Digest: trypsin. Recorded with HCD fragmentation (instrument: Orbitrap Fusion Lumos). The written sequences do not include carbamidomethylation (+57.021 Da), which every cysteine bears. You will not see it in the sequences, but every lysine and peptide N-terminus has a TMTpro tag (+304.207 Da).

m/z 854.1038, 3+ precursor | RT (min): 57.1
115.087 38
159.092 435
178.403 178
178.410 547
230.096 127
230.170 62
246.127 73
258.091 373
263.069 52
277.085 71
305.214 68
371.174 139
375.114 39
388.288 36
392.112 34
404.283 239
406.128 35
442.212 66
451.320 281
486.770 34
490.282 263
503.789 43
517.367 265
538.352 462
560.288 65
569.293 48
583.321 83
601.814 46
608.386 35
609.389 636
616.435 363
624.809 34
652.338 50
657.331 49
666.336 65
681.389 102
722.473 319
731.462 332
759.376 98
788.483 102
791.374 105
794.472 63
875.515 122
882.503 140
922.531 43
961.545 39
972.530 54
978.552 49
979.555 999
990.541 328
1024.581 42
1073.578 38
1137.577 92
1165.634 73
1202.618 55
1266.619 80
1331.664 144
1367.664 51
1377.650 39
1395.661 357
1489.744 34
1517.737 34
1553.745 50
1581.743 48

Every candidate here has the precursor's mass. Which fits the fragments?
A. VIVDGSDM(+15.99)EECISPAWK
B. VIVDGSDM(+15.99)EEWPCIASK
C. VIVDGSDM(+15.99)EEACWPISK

VIVDGSDM(+15.99)EEWPCIASK, labeled B. Matching b and y ions: 13 for A, 20 for B and 14 for C.

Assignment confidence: 99%
Labelled peaks: 979.555 (y6), 609.389 (y3), 538.352 (y2), 159.092 (imm W), 258.091 (PC internal), 616.435 (b3), 1395.661 (b10), 731.462 (b4), 990.541 (b7), 722.473 (y4), 451.320 (y1), 517.367 (b2), 490.282 (y6^2), 404.283 (b1), 1331.664 (b10-64), 882.503 (y5), 371.174 (PCI internal), 230.096 (PC-28 internal), 875.515 (b6), 788.483 (b5), 1137.577 (b8), 583.321 (y7^2), 1266.619 (b9), 1165.634 (y7), 277.085 (M(+15.99)E internal), 305.214 (whole tag), 442.212 (PCIA internal), 1202.618 (b9-64), 972.530 (b7-18), 263.069 (DM(+15.99) internal), 1367.664 (a10), 1553.745 (a11), 1581.743 (b11), 961.545 (y6-18), 1377.650 (b10-18), 375.114 (DGSD internal), 1073.578 (b8-64), 406.128 (M(+15.99)EE internal), 392.112 (DM(+15.99)E internal), 1517.737 (b11-64)